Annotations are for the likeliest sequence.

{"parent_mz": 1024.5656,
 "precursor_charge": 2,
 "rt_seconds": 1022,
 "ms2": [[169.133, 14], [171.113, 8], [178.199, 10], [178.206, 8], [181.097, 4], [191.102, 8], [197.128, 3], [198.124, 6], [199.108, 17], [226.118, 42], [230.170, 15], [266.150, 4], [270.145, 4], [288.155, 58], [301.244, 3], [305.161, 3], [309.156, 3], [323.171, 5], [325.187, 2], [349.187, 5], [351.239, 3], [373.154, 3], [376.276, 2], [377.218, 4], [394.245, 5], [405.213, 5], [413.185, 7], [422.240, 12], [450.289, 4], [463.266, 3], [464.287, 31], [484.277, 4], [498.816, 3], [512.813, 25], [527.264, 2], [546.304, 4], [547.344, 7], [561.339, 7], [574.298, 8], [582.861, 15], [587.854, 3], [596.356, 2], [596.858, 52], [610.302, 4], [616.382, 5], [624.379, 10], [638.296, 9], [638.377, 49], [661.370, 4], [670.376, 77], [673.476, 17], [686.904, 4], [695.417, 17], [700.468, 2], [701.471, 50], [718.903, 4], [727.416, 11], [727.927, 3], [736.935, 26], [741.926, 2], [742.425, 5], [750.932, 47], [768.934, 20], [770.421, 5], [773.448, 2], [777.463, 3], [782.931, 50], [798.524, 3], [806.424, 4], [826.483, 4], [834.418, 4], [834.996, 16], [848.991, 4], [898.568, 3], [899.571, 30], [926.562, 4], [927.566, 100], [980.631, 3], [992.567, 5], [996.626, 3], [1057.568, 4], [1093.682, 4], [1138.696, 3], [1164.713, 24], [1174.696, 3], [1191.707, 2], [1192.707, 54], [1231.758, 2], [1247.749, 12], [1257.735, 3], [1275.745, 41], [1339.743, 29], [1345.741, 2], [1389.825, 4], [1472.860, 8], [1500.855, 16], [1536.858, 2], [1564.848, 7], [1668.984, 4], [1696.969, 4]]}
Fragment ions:
| m/z | ion |
|---|---|
| 169.133 | int PV-CO |
| 171.113 | int PT-CO |
| 181.097 | int PT-H2O |
| 191.102 | y2 |
| 197.128 | int PV |
| 198.124 | int PQ-CO |
| 199.108 | int PT |
| 226.118 | int PQ |
| 230.170 | intact tag |
| 266.150 | int PPA |
| 270.145 | y3-H2O |
| 288.155 | y3 |
| 323.171 | int PQP |
| 325.187 | int QPV |
| 373.154 | int M(+15.99)PQ |
| 413.185 | int PPAM(+15.99) |
| 422.240 | int PQPV |
| 484.277 | y5 |
| 587.854 | b8-H2O(2+) |
| 596.858 | b8(2+) |
| 638.296 | int PPAM(+15.99)PQ |
| 661.370 | b9-H2O(2+) |
| 670.376 | b9(2+) |
| 673.476 | a3 |
| 701.471 | b3 |
| 718.903 | b10(2+) |
| 782.931 | b11(2+) |
| 798.524 | b4 |
| 899.571 | a5 |
| 927.566 | b5 |
| 992.567 | p-CH4SO(2+) |
| 1057.568 | y11-CH4SO |
| 1164.713 | a8 |
| 1174.696 | b8-H2O |
| 1192.707 | b8 |
| 1275.745 | b9-CH4SO |
| 1339.743 | b9 |
| 1500.855 | b11-CH4SO |
| 1536.858 | a11 |
| 1564.848 | b11 |
| 1696.969 | b13-CH4SO |
Putative IDs:
1) (+229.16)-GGK(+229.16)PEPPAM(+15.99)PQPVPTA (firm)
Modified residues: a TMT 6/10/11-plex tag on the N-terminus, a TMT 6/10/11-plex tag on K3 and oxidation on M9 | Share of listed intensity explained: 63% | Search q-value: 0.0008 | Protein: Small ribosomal subunit protein uS3 (Rps3, P62908) | Position in protein: 228-243 | Protein's organism: Mus musculus | Residues whose order the peaks leave open: G1-K3, P6-A8, P12-V13, T15-A16

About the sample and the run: Sampled organism(s): Mus musculus. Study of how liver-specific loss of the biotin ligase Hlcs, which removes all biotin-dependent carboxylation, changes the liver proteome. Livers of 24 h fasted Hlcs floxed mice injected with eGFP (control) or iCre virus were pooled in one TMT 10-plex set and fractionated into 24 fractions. Experimental condition: run type: fraction series; material: liver; genotype: Hlcs floxed; time: 24 h fasted; tmt mix: eGFP-injected control and iCre-injected Hlcs liver knockout; fraction: 1. For digestion, trypsin was used. Instrument and fragmentation method: Orbitrap Fusion Lumos, HCD.